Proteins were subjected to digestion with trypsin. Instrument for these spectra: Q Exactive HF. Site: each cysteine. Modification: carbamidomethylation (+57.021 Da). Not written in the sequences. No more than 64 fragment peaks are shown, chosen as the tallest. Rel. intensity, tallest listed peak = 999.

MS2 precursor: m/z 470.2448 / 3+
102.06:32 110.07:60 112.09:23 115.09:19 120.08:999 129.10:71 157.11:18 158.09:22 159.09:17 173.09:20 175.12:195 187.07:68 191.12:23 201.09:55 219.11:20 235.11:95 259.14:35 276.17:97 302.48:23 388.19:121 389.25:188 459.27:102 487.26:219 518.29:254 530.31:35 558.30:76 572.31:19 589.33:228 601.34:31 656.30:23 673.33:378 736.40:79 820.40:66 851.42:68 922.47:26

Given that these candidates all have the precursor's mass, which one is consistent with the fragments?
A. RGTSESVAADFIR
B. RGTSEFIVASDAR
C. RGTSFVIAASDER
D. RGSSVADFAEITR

D, sequence RGSSVADFAEITR.

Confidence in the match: very high
Fragment matches: immonium E 102.06, immonium R-17 112.09, immonium F 120.08, y1-18 157.11, y1-17 158.09, internal AE-28 173.09, y1 175.12, internal AD 187.07, internal FA-28 191.12, internal AE 201.09, internal FA 219.11, y2-17 259.14, y2 276.17, b4 388.19, y3 389.25, a5 459.27, b5 487.26, y4 518.29, a6 530.31, b6 558.30, y5 589.33, b7-17 656.30, b7 673.33, y6 736.40, b8 820.40, y7 851.42, y8 922.47